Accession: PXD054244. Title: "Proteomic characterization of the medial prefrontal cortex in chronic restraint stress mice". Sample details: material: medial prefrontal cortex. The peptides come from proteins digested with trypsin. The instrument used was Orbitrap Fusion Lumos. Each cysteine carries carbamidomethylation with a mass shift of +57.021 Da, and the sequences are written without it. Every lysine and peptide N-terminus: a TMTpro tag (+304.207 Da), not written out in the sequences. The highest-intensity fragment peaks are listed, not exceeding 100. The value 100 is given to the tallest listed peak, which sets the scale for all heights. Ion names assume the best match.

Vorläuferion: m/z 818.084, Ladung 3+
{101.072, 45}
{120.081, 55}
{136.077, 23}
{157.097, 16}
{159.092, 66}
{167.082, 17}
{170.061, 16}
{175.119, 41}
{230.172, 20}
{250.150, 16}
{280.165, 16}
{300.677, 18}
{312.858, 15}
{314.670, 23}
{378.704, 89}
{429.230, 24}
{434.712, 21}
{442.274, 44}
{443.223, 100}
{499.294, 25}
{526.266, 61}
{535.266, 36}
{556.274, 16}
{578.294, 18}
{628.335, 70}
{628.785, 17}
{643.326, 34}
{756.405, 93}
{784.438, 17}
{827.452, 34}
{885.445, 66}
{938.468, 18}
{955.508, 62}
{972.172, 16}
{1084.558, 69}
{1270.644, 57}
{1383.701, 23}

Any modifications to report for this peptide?
No, none to report.

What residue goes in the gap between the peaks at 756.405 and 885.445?
It works out to 129.040, which fits glutamate (E) (residue mass 129.043).

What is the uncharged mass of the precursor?
In daltons, 2451.230, from (m/z − 1.00728) × 3.

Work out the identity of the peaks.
{"y(1)": 175.119, "y(5)": 643.326, "y(7)": 827.452, "y(8)": 955.508, "y(9)": 1084.558, "y(10)": 1270.644, "y(11)": 1383.701, "b(1)": 442.274, "b(2)": 499.294, "b(2) 2+": 250.150, "b(3)": 628.335, "b(3) 2+": 314.670, "b(4)": 756.405, "b(4) 2+": 378.704, "b(5)": 885.445, "b(5) 2+": 443.223, "b(7) 2+": 535.266, "y(8)-NH3": 938.468, "b(5)-NH3 2+": 434.712, "b(7)-H2O 2+": 526.266, "Imm-Q": 101.072, "Imm-F": 120.081, "Imm-Y": 136.077, "Imm-W": 159.092}

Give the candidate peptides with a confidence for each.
{"HGEQEPSLWEQALSYFAR": "99%"}